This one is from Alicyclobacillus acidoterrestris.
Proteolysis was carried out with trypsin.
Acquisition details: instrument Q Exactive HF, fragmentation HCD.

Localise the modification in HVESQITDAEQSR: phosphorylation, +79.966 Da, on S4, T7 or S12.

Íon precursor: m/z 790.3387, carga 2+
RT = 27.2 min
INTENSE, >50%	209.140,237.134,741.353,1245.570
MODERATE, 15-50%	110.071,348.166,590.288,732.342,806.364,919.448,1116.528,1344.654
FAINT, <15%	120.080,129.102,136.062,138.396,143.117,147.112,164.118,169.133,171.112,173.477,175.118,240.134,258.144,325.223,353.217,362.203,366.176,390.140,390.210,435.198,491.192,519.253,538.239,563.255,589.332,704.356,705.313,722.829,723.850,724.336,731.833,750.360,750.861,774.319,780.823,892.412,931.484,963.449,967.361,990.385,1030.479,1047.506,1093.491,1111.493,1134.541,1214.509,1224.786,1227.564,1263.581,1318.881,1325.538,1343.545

S4 is the modified position, so the peptide reads HVES(ph)QITDAEQSR. A fit to y7+ at 806.364, y8+ at 919.448 and y9+ at 1047.506 is obtained with S4 and not with T7. Supporting ion data: y5+ at 590.288, y7+ at 806.364 and y8+ at 919.448. Fit: S4, not S12.

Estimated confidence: 99%
Peak identities: immonium H 110.071 | y1+ 175.118 | a2+ 209.140 | b2+ 237.134 | b3-H2O+ 348.166 | b3+ 366.176 | y3+ 390.210 | b4-H3PO4+ 435.198 | y4+ 519.253 | b5-H3PO4+ 563.255 | y5+ 590.288 | y6+ 705.313 | precursor-H3PO4++ 741.353 | b6+ 774.319 | y7+ 806.364 | b8-H3PO4+ 892.412 | y8+ 919.448 | b9-H3PO4+ 963.449 | b8+ 990.385 | y9-NH3+ 1030.479 | y9+ 1047.506 | y10-H3PO4+ 1116.528 | y10+ 1214.509 | y11-H3PO4+ 1245.570 | y11-H2O+ 1325.538 | y11+ 1343.545